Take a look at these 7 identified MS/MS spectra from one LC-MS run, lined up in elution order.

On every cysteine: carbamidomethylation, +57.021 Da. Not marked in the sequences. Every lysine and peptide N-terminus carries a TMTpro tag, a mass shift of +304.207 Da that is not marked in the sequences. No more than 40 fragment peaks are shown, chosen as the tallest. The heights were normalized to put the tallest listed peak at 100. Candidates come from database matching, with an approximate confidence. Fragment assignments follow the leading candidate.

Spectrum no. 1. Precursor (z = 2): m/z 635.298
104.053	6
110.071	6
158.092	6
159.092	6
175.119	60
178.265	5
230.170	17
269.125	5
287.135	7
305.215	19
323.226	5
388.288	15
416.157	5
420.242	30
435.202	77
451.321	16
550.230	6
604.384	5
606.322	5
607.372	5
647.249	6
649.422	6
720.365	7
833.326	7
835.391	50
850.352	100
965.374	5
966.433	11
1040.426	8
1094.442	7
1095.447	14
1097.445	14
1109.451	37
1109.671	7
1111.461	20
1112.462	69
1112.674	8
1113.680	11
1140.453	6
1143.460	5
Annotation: 175.119 y1 +R | 435.202 y3 +ME | 550.230 y4 +D | 850.352 y6 +WN | 420.242 b1 +D | 606.322 b2 +W | 720.365 b3 +N | 835.391 b4 +D | 966.433 b5 +M | 158.092 y1-NH3 | 287.135 y2-NH3 | 647.249 y5-NH3 | 833.326 y6-NH3 | 416.157 internal WND | 104.053 Imm-M | 159.092 Imm-W | 305.215 intact tag
Best match: DWNDMER
Certainty: 99%
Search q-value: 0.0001
Measured neutral mass: 1268.581 Da
Stretches of unproven order: none

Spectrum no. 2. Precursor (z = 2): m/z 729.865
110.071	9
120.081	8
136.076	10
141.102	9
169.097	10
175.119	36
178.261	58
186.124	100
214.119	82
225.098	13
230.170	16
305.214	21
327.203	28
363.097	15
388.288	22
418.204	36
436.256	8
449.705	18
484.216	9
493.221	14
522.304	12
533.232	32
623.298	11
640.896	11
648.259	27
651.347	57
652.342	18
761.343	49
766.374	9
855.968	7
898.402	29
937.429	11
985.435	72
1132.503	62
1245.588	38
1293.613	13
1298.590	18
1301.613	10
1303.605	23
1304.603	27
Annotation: 175.119 y1 +R | 522.304 y4 +YAL | 651.347 y5 +E | 766.374 y6 +D | 436.256 b1 +M | 937.429 b5 | 136.076 Imm-Y | 305.214 intact tag
Best match: MEQDEYALR
Certainty: 90%
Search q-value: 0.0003
Species: Mus musculus
Measured neutral mass: 1457.715 Da
Stretches of unproven order: E2-Q3, Y6-L8

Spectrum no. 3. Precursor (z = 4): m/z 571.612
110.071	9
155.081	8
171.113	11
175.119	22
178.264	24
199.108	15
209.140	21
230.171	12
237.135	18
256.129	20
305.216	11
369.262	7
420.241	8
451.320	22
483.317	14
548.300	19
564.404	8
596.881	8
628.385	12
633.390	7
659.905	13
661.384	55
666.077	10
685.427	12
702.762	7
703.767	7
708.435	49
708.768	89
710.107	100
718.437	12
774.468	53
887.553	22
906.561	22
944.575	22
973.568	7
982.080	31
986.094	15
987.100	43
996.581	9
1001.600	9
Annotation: 175.119 y1 +R | 659.905 y8(2+) | 369.262 b1(2+) +K | 483.317 b3(2+) +LD | 596.881 b5(2+) +QV | 628.385 b8(3+) +EKE | 666.077 b9(3+) +L | 703.767 b10(3+) +L | 305.216 intact tag
Best match: KLDQVEKELLR
Certainty: 90%
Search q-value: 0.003
Species: Mus musculus
Measured neutral mass: 2282.419 Da
Stretches of unproven order: L2-D3, Q4-V5, E6-E8

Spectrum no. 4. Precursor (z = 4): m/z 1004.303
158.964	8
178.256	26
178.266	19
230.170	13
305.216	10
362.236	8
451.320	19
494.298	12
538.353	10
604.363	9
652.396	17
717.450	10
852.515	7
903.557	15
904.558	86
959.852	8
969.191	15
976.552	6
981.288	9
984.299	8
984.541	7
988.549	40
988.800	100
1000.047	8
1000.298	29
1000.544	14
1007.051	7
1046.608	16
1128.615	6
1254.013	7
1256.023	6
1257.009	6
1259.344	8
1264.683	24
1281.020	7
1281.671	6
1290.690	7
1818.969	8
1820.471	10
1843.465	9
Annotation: 451.320 y1 +K | 538.353 y2 +S | 652.396 y3 +N | 852.515 y5 +SL | 362.236 b1 +G | 604.363 b3 +LE | 717.450 b4 +I | 1046.608 b7 +LTD | 1000.047 precursor-NH3(4+) | 305.216 intact tag | 1000.298 precursor-NH3(4+)+i | 1000.544 precursor-NH3(4+)+2i
Best match: GLEILTDM(ox)SRPVQLSDRETLLNSATTSLNSK
Certainty: 90%
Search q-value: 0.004
Species: Mus musculus
Measured neutral mass: 4013.183 Da
Stretches of unproven order: L2-E3, L5-D7, M8-T26, S27-L28

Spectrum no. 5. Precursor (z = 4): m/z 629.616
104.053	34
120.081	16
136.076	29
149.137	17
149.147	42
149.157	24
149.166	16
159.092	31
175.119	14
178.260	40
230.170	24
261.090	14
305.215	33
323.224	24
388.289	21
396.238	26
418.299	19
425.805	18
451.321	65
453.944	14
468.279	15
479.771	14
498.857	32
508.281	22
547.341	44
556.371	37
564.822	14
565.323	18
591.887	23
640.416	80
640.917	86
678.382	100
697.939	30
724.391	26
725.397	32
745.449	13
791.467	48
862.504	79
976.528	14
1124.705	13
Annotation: 451.321 y1 +K | 498.857 y3(2+) +LK | 556.371 y4(2+) +D | 591.887 y5(2+) +A | 640.416 y6(2+) +P | 418.299 b1 +L | 547.341 b2 +E | 678.382 b3 +M | 791.467 b4 +I | 862.504 b5 +A | 261.090 internal EM | 104.053 Imm-M | 305.215 intact tag | 640.917 y6(2+)+i
Best match: LEMIAMENPADLKK
Certainty: 99%
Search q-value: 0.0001
Species: Mus musculus
Measured neutral mass: 2514.435 Da
Stretches of unproven order: M6-N8, L12-K13

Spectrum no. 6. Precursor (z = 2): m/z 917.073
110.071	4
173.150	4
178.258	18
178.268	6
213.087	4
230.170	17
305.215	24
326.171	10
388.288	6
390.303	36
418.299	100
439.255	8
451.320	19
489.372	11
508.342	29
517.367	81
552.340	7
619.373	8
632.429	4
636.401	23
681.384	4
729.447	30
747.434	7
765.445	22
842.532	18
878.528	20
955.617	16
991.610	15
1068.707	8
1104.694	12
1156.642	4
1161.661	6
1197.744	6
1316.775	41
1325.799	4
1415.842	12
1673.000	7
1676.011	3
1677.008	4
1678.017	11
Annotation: 451.320 y1 +K | 508.342 y2 +G | 636.401 y3 +Q | 765.445 y4 +E | 878.528 y5 +L | 991.610 y6 +L | 1104.694 y7 +I | 1316.775 y9 +PD | 1415.842 y10 +V | 418.299 b1 +I | 517.367 b2 +V | 729.447 b4 +PD | 842.532 b5 +I | 955.617 b6 +L | 1068.707 b7 +L | 1197.744 b8 +E | 1325.799 b9 +Q | 619.373 y3-NH3 | 747.434 y4-H2O | 390.303 a1 | 489.372 a2 | 213.087 internal PD | 326.171 internal PDI | 439.255 internal PDIL | 552.340 internal PDILL | 681.384 internal PDILLE | 305.215 intact tag
Best match: IVPDILLEQGK
Certainty: 99%
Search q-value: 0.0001
Species: Mus musculus
Measured neutral mass: 1832.131 Da
Stretches of unproven order: P3-D4

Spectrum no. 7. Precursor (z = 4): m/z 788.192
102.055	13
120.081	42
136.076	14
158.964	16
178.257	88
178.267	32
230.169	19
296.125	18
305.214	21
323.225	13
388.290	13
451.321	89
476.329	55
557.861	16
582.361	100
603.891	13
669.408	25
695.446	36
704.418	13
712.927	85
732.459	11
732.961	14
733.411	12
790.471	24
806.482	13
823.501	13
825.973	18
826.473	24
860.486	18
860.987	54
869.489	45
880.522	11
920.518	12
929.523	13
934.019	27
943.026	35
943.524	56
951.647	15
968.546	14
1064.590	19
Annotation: 451.321 y1 +K | 582.361 y2 +M | 695.446 y3 +I | 823.501 y4 +Q | 951.647 b3 +TLK | 476.329 b3(2+) | 603.891 b6(2+) +PGT | 669.408 b7(2+) +M | 712.927 b8(2+) +S | 825.973 b10(2+) +PE | 869.489 b11(2+) +S | 943.026 b12(2+) +F | 806.482 y4-NH3 | 704.418 b8-NH3(2+) | 860.486 b11-H2O(2+) | 934.019 b12-H2O(2+) | 102.055 Imm-E | 120.081 Imm-F | 305.214 intact tag | 826.473 b10(2+)+i | 943.524 b12(2+)+i
Best match: TLKPGTMSPESFLEEAQIMK
Certainty: 99%
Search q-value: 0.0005
Species: Mus musculus
Measured neutral mass: 3148.739 Da
Stretches of unproven order: T1-K3, P4-T6, P9-E10, L13-A16

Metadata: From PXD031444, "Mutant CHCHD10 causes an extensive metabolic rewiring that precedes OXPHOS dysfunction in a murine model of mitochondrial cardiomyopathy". The specimen is from Mus musculus. Sample details: material: heart. Proteolytic enzyme: trypsin. Spectra from Orbitrap Fusion Lumos, fragmentation method HCD.